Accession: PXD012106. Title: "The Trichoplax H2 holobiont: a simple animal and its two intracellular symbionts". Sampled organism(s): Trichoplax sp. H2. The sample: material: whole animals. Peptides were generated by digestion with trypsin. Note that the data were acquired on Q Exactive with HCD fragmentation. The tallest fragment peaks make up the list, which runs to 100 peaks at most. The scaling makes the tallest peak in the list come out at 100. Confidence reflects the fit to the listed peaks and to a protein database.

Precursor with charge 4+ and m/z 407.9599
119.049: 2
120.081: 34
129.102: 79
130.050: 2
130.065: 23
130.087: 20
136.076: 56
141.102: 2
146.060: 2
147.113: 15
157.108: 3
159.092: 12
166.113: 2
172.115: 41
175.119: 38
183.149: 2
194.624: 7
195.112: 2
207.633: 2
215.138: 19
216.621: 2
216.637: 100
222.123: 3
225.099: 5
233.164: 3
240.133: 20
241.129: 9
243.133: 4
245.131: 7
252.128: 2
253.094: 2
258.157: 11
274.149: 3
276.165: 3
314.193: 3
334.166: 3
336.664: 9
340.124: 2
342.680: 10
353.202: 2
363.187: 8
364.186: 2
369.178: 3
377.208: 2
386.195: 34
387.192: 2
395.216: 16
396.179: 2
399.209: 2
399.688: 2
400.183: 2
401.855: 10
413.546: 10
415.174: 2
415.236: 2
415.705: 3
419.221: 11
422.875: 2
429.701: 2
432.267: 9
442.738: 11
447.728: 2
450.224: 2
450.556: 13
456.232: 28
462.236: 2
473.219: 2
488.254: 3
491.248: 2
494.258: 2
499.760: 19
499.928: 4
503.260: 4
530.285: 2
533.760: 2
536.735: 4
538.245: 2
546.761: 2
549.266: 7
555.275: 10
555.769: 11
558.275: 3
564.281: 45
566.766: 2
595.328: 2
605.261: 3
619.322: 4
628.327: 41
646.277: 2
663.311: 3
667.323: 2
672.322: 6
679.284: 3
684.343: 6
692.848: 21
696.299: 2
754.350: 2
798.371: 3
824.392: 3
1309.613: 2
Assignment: MIEKENISHDTRR
Match confidence: firm
Theoretical neutral mass: 1627.8100 Da
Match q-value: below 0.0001
Protein match: NADH-cytochrome b5 reductase (TRIADDRAFT_52127, B3RLU5)
Measured neutral mass: 1627.810 Da
Labelled peaks:
175.119 → y(1)
166.113 → y(2)^2
432.267 → y(3)
216.637 → y(3)^2
274.149 → y(4)^2
342.680 → y(5)^2
386.195 → y(6)^2
442.738 → y(7)^2
499.760 → y(8)^2
564.281 → y(9)^2
628.327 → y(10)^2
419.221 → y(10)^3
692.848 → y(11)^2
462.236 → y(11)^3
499.928 → y(12)^3
245.131 → b(2)
157.108 → y(1)-H2O
314.193 → y(2)-NH3
415.236 → y(3)-NH3
207.633 → y(3)-H2O^2
667.323 → y(5)-NH3
334.166 → y(5)-NH3^2
754.350 → y(6)-NH3
491.248 → y(8)-NH3^2
555.275 → y(9)-H2O^2
555.769 → y(9)-NH3^2
619.322 → y(10)-H2O^2
215.138 → int(IE-CO)
225.099 → int(SH)
243.133 → int(IE)
253.094 → int(HD)
258.157 → int(TR)
340.124 → int(SHD)